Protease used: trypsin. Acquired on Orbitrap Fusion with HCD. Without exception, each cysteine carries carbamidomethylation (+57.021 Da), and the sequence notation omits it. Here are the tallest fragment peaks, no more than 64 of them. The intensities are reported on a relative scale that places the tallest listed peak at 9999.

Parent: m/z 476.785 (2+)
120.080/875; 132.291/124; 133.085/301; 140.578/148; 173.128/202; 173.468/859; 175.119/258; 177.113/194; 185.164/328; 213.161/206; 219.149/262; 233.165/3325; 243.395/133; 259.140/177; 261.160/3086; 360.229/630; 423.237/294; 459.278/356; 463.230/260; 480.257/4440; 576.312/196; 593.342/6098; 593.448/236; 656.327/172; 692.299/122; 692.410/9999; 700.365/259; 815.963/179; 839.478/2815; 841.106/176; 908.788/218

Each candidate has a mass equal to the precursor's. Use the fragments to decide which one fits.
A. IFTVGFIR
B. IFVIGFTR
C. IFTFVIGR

B, IFVIGFTR.

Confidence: firm, 99%
Ions assigned: 120.080 imm F, 175.119 y1, 185.164 internal VI-28, 213.161 internal VI, 233.165 a2, 259.140 y2-17, 261.160 b2, 360.229 b3, 423.237 y3, 463.230 y4-17, 480.257 y4, 576.312 y5-17, 593.342 y5, 692.410 y6, 839.478 y7